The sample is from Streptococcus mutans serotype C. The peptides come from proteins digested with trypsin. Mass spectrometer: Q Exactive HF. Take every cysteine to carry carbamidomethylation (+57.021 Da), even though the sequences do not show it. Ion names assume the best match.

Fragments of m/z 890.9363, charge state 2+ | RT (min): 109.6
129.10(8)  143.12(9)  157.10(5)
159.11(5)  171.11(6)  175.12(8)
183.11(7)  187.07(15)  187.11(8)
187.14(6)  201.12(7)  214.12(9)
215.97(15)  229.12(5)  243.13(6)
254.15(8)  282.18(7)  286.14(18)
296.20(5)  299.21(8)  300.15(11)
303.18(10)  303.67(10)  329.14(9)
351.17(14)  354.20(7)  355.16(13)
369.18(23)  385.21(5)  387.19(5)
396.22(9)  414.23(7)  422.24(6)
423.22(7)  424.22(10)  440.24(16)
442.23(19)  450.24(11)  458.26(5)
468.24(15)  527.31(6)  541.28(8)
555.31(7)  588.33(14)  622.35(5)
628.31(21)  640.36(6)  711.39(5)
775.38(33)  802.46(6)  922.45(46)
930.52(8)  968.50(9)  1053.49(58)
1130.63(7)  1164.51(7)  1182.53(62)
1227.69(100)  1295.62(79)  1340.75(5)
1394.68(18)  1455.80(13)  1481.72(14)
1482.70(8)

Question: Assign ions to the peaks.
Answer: 175.12 (y1 +R); 303.18 (y3 +GA); 541.28 (y5 +TH); 628.31 (y6 +S); 775.38 (y7 +F); 922.45 (y8 +F); 1053.49 (y9 +M); 1182.53 (y10 +E); 1295.62 (y11 +L); 1394.68 (y12 +V); 1481.72 (y13 +S); 187.07 (b2 +EG); 300.15 (b3 +L); 387.19 (b4 +S); 1164.51 (y10-H2O); 369.18 (b4-H2O); 468.24 (b5-H2O); 143.12 (int. GL-CO); 159.11 (int. SV-CO); 171.11 (int. GL); 183.11 (int. LS-H2O); 187.11 (int. SV); 201.12 (int. LS); 243.13 (int. LE)

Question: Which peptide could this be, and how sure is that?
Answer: EGLSVLEMFFSTHGAR [0.99]
Probably mixed in: GVGIDIPTVQTIAQEIK/2 at m/z 891.50, with 157.10 (b2); 214.12 (b3); 442.23 (b5); 555.31 (b6); 588.33 (y5); 1227.69 (y11); 1455.80 (y13)